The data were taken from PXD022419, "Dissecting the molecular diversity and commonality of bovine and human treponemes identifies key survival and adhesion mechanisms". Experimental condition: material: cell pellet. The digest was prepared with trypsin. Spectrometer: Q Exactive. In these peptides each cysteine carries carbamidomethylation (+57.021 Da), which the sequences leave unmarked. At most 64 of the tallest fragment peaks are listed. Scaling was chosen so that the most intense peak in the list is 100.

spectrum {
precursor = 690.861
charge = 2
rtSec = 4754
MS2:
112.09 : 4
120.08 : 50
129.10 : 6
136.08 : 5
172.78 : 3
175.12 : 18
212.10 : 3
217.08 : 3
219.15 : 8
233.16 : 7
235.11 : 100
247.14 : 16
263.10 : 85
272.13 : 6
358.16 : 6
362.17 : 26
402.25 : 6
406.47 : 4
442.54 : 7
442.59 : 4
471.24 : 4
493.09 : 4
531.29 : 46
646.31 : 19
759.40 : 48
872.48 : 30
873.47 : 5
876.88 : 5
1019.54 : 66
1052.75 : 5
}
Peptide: DFVFIIDEINR [99%]
Mods: none
Molecular formula: C64H97N15O19
Theoretical neutral mass: 1379.7085 Da
Share of listed intensity explained: 79%
Bonds covered: 8 of 10
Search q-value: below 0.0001
Source protein: AAA+ ATPase domain-containing protein (HMPREF9195_00777, A0AA87TGV9)
Position in protein: 411-421
Precursor neutral mass: 1379.707 Da
Order not fixed by the main ion series: D1-F2, I9-N10
Annotated peaks: 235.11 (a2), 263.10 (b2), 120.08 (immonium F), 759.40 (y6), 531.29 (y4), 872.48 (y7), 362.17 (b3), 646.31 (y5), 175.12 (y1), 247.14 (FV internal), 219.15 (FV-CO internal), 358.16 (IDE internal), 272.13 (y2-NH3), 402.25 (y3), 112.09 (immonium R-NH3), 471.24 (IIDE internal)